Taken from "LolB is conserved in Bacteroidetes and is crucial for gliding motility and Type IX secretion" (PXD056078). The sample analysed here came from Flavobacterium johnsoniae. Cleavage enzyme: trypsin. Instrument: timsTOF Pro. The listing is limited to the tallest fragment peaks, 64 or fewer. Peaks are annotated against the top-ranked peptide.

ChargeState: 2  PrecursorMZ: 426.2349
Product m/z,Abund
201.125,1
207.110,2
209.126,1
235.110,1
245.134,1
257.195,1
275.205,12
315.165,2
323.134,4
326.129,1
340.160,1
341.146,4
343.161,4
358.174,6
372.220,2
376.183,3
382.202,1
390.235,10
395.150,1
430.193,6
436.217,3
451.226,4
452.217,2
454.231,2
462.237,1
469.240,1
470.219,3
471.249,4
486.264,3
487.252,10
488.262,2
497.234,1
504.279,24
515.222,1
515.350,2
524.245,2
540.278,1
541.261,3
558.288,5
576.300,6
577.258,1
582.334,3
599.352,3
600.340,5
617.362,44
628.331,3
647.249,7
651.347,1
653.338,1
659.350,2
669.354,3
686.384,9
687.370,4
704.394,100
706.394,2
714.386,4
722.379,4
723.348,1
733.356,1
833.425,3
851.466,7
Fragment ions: y2 +KK at 275.205, y3 +D at 390.235, y4 +N at 504.279, y5 +L at 617.362, y6 +S at 704.394, b2 +FS at 235.110, b4 +LN at 462.237, b5 +D at 577.258, y2-H2O at 257.195, y3-H2O at 372.220, y4-H2O at 486.264, y4-NH3 at 487.252, y5-H2O at 599.352, y5-NH3 at 600.340, y6-H2O at 686.384, y6-NH3 at 687.370, a2 at 207.110, precursor at 851.466, internal SL at 201.125, internal SLN at 315.165, internal LND at 343.161, internal NDK at 358.174, internal SLND at 430.193
Sequences that fit:
* FSLNDKK: 99%
Calculated mass: 850.4549 Da
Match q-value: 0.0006
Order not fixed by the main ion series: none